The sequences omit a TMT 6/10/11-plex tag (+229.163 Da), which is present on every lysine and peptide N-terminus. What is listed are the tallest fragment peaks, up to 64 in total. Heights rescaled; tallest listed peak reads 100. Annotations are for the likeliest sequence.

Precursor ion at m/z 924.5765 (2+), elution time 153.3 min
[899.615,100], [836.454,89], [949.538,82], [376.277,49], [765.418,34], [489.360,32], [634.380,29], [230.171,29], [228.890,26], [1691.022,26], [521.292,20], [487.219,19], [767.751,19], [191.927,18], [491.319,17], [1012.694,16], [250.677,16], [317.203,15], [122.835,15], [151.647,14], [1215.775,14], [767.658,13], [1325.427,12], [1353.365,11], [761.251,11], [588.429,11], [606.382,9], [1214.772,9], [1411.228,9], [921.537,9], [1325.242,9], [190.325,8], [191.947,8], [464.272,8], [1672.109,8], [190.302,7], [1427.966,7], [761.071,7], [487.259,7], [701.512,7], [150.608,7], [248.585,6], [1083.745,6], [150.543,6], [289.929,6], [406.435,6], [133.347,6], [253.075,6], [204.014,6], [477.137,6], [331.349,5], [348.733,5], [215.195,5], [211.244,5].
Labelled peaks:
376.277: y1 +K
489.360: y2 +I
588.429: y3 +V
701.512: y4 +L
899.615: y6 +PT
1012.694: y7 +I
1083.745: y8 +A
1214.772: y9 +M
317.203: b1 +S
464.272: b2 +F
521.292: b3 +G
634.380: b4 +I
765.418: b5 +M
836.454: b6 +A
949.538: b7 +I
606.382: a4
230.171: intact tag
Sequence: SFGIMAIPTLVIK
How sure: 0.99
Other candidates: none
Calculated mass: 1847.1360 Da
Error: +1.3 ppm
Cleavages seen: 11 of 12
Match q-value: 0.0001
Protein's organism: Lacticaseibacillus rhamnosus
Observed mass: 1847.138 Da
Stretches of unproven order: P8-T9

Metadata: The sample derives from Lacticaseibacillus rhamnosus. Recorded for this sample: strain: BS-Pro-8 (KCTC 15876BP); material: bacterial vesicles (extracellular vesicles and cell-derived vesicles, pooled); method: TMT 6-plex, nano-LC C18, Orbitrap Exploris 480; tmt channels: extracellular vesicles and cell-derived vesicles. Enzyme: trypsin. Fragmented using HCD.